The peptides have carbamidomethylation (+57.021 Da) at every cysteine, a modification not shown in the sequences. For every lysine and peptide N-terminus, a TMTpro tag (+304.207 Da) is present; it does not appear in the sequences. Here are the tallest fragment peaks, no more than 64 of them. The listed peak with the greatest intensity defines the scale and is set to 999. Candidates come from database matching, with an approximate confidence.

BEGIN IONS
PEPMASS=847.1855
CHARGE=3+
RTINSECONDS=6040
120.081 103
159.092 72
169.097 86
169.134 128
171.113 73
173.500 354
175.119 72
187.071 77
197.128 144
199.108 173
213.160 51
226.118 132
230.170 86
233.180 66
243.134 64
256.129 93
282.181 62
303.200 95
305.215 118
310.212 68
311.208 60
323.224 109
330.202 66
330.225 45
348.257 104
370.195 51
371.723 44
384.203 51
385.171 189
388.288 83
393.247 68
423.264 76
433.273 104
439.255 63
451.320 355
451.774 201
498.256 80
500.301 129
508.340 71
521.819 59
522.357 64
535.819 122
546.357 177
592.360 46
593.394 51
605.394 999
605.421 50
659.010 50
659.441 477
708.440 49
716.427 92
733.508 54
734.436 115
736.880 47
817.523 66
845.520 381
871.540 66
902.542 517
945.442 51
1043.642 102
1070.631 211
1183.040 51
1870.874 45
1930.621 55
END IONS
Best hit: QLLWGPALLVTPVLEPGK (firm)
Theoretical neutral mass: 2538.5435 Da
Error: -3.5 ppm
Explained intensity: 62%
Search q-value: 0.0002
Protein match: Lysosomal alpha-glucosidase (Gaa, A6HL76)
Species: Rattus norvegicus
Precursor neutral mass: 2538.535 Da
Order not fixed by the main ion series: P6-A7, L8-T11, P12-L14
Peak assignments: 159.09 is imm. W | 169.10 is int(PA) | 169.13 is int(PV-CO) | 171.11 is int(TP-CO) | 197.13 is int(PV) | 199.11 is int(TP) | 213.16 is int(LV) | 226.12 is int(GPA) | 243.13 is int(LE) | 282.18 is int(PAL) | 303.20 is y3²⁺ | 305.22 is whole tag | 310.21 is int(PVL) | 433.27 is b1 | 439.26 is int(PVLE) | 451.32 is y1 | 508.34 is y2 | 546.36 is b2 | 605.39 is y3 | 659.44 is b3 | 716.43 is y4-H2O | 734.44 is y4 | 817.52 is a4 | 845.52 is b4 | 902.54 is b5 | 1043.64 is y7 | 1070.63 is b7

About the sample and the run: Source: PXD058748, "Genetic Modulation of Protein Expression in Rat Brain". Source organism: Rattus norvegicus. Brain proteomes of two parental rat strains and 29 HXB/BXH recombinant inbred strains were profiled by TMT-based proteomics to map genetic regulation of protein expression. Runs are fractions of pooled TMT-labelled samples, so individual strains are mixed within each run. Sample conditions: material: whole brain. Proteolytic enzyme: trypsin. The fragmentation method was HCD, and the measurements were made on Orbitrap Fusion.